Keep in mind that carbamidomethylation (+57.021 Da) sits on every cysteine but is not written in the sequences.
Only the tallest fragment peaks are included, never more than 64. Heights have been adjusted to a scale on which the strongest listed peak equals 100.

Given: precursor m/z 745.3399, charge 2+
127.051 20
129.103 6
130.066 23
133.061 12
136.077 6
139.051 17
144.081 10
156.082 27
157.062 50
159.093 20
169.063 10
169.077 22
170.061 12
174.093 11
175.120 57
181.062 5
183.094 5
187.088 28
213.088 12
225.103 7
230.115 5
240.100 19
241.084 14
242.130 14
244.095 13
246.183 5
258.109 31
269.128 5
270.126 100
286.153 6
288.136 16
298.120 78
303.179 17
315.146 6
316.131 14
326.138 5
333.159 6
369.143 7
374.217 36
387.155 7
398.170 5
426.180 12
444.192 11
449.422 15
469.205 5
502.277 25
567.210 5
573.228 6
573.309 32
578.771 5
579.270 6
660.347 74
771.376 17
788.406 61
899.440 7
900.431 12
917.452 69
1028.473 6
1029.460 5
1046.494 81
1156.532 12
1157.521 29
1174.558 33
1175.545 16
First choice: [Acetyl]-SWQEEQSAQAQR
Est. probability: 0.85
Runners-up: none
Monoisotopic mass: 1488.6593 Da | Precursor mass error: +4.0 ppm | Explained intensity: 63% | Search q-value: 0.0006 | Residues the ladder does not order: S1-W2
What each peak is:
mz,ion
175.120,y1
303.179,y2
374.217,y3
502.277,y4
573.309,y5
660.347,y6
788.406,y7
917.452,y8
1046.494,y9
1174.558,y10
316.131,b2
444.192,b3
573.228,b4
286.153,y2-NH3
771.376,y7-NH3
899.440,y8-H2O
900.431,y8-NH3
1028.473,y9-H2O
1029.460,y9-NH3
1156.532,y10-H2O
1157.521,y10-NH3
578.771,y10-H2O²⁺
579.270,y10-NH3²⁺
298.120,b2-H2O
426.180,b3-H2O
288.136,a2
230.115,internal QE-CO
240.100,internal QE-H2O
258.109,internal QE
315.146,internal WQ
369.143,internal QEE-H2O
387.155,internal QEE
159.093,imm(W)

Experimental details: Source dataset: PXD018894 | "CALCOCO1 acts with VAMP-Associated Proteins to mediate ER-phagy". Species: Homo sapiens. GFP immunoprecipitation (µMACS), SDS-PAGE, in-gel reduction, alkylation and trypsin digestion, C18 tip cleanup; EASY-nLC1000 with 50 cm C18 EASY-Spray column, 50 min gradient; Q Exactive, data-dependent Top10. Sample details: strain: Flp-In T-REx HEK293; material: cell lysate; genotype: stable expression of EGFP-CALCOCO1; treatment: bait: EGFP-CALCOCO1; extract: GFP immunoprecipitate. Enzyme used for proteolysis: trypsin. Fragment spectra were generated by HCD and measured on Q Exactive.